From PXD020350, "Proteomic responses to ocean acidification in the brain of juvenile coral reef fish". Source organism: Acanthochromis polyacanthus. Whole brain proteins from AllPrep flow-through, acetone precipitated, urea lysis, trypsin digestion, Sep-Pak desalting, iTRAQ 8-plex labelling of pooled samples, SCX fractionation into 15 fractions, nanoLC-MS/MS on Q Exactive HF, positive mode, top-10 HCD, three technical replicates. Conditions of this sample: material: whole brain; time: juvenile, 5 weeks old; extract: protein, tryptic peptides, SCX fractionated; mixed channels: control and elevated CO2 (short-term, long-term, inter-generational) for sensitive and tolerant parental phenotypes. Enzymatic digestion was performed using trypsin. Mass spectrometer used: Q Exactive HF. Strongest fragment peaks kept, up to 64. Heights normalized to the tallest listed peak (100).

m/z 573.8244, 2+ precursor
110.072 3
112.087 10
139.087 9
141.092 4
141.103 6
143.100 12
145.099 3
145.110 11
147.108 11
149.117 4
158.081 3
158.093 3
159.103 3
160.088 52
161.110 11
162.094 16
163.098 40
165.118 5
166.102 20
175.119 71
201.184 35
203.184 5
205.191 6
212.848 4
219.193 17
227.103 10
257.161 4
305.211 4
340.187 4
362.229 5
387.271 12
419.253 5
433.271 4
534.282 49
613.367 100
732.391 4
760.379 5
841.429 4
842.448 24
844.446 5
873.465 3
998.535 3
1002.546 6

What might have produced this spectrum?
- [iTRAQ8plex]-GGDPEIVR 99%

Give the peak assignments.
{"immonium R-NH3": 112.09, "y1-NH3": 158.09, "y1": 175.12, "internal-PE": 227.10, "y2-NH3": 257.16, "tag ion": 305.21, "internal-PEI": 340.19, "b1": 362.23, "y3": 387.27, "b2": 419.25, "b3": 534.28, "y5": 613.37, "b5": 760.38, "b6": 873.47}